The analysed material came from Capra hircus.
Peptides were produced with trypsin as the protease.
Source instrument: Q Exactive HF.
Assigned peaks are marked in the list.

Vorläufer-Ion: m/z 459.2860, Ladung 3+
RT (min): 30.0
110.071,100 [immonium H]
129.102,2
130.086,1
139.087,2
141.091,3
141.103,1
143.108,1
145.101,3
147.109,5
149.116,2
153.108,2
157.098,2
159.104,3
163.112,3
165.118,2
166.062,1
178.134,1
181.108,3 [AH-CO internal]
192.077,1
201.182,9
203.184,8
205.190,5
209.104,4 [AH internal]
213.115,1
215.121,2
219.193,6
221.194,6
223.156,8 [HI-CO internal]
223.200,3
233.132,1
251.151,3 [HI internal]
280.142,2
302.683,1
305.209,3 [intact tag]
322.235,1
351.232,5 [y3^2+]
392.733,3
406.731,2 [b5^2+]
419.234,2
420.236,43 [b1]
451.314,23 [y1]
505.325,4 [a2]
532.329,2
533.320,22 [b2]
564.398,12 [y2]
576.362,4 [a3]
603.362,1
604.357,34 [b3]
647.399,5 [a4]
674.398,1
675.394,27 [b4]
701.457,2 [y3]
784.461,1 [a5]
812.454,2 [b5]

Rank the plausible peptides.
(itraq8)-DIAAHIK(itraq8) (confidence 0.99)

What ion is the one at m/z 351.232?
At m/z 351.232 the ion is y3^2+, which denotes the last 3 residues (HIK), charge 2+.

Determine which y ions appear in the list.
y1, y2 and y3.